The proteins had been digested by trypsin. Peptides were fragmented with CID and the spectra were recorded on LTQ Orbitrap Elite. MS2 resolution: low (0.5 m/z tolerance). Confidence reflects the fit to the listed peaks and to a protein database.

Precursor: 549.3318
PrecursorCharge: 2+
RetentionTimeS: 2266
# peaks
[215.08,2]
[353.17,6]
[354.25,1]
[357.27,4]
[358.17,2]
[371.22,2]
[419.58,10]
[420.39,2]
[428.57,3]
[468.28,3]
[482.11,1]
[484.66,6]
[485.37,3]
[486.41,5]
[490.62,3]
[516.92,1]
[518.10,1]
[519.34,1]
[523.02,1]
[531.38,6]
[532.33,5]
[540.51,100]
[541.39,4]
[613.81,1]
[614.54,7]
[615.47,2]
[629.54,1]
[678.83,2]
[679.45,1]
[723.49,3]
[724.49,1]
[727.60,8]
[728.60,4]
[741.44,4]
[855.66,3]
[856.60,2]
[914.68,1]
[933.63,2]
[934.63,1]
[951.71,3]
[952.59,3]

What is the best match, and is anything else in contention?
ELQLKEPIK
Conf.: 0.99

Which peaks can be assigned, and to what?
b3-H2O 353.17, y3 357.27, b3 371.22, y7-H2O^2+ 419.58, y7^2+ 428.57, y4 486.41, p-H2O^2+ 540.51, y5 614.54, y5 M+1 615.47, b6-H2O 723.49, y6 727.60, y6 M+1 728.60, b6 741.44, y7 855.66

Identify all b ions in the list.
b3 and b6.

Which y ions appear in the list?
y3, y4, y5, y6 and y7.